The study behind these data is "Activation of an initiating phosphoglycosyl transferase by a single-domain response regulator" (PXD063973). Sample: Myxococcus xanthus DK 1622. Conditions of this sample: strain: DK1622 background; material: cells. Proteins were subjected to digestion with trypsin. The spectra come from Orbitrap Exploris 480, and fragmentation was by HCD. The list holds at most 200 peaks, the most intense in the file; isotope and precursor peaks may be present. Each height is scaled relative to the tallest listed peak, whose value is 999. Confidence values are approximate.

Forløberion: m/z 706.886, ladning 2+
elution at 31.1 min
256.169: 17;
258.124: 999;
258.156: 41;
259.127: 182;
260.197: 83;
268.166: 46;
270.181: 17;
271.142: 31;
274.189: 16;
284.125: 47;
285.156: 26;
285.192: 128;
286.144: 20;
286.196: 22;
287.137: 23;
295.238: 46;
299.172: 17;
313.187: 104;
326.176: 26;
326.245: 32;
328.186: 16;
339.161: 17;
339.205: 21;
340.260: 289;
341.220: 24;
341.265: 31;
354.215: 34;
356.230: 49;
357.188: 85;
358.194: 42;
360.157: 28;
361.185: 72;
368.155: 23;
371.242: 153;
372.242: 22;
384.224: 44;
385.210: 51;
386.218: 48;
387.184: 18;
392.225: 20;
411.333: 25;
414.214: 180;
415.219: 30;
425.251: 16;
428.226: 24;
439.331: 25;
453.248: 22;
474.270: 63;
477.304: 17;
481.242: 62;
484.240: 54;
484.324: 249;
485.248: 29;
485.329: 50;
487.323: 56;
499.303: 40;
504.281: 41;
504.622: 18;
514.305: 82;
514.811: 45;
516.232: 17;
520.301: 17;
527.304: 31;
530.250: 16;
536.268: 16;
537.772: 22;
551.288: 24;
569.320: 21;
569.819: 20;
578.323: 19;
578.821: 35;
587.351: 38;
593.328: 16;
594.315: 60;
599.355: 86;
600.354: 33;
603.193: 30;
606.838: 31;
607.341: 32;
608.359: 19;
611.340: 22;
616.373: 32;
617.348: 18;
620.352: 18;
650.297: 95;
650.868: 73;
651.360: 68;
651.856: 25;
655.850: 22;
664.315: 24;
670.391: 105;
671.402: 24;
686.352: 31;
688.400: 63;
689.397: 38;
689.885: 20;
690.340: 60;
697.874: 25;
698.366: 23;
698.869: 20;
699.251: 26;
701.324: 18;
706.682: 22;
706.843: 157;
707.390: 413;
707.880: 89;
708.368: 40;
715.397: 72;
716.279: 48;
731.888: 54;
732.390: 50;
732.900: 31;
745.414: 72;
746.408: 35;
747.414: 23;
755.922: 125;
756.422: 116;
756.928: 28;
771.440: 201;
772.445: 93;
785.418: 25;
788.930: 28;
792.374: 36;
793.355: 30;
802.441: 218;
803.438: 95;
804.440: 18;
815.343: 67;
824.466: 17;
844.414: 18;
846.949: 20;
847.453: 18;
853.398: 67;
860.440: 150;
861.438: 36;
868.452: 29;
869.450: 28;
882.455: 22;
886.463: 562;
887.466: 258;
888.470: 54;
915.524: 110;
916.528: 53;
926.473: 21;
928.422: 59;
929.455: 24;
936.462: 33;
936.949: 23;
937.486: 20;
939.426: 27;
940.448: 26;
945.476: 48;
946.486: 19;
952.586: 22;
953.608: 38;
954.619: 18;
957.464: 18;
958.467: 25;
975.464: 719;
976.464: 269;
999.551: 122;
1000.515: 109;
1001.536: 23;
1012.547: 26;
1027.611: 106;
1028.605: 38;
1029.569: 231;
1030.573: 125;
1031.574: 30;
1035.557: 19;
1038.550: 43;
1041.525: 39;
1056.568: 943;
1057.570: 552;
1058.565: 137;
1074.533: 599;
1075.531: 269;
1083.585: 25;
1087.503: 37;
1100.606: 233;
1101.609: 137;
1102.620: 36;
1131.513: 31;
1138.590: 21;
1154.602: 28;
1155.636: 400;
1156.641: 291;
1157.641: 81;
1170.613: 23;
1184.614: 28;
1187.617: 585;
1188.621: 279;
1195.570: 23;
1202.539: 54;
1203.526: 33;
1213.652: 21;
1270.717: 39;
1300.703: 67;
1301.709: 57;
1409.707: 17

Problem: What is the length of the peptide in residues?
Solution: 13 residues.

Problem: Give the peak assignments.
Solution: y2 274.189, y3 371.242, y4 484.324, y5 599.355, y6 670.391, y7 771.440, y7^2 386.218, y8 886.463, y9 999.551, y10 1056.568, y11 1155.636, y11^2 578.323, b2 258.124, b3 357.188, b4 414.214, b5 527.304, y3-NH3 354.215, y8-H2O 868.452, y10-H2O 1038.550, y11-H2O^2 569.320, a5 499.303, precursor-H2O^2 697.874, precursor-NH3^2 698.366, VGI internal 270.181, VGID internal 385.210, b2 M+1 259.127, b3 M+1 358.194, y3 M+1 372.242, b4 M+1 415.219, y4 M+1 485.329, y11-H2O^2 M+1 569.819, y5 M+1 600.354, precursor-NH3^2 M+1 698.869, y7 M+1 772.445, y8-H2O M+1 869.450, y8 M+1 887.466, y8 M+2 888.470, y10 M+1 1057.570, y10 M+2 1058.565, y11 M+1 1156.641, y11 M+2 1157.641

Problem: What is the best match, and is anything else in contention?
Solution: AWVGIDTADLPVR [strong]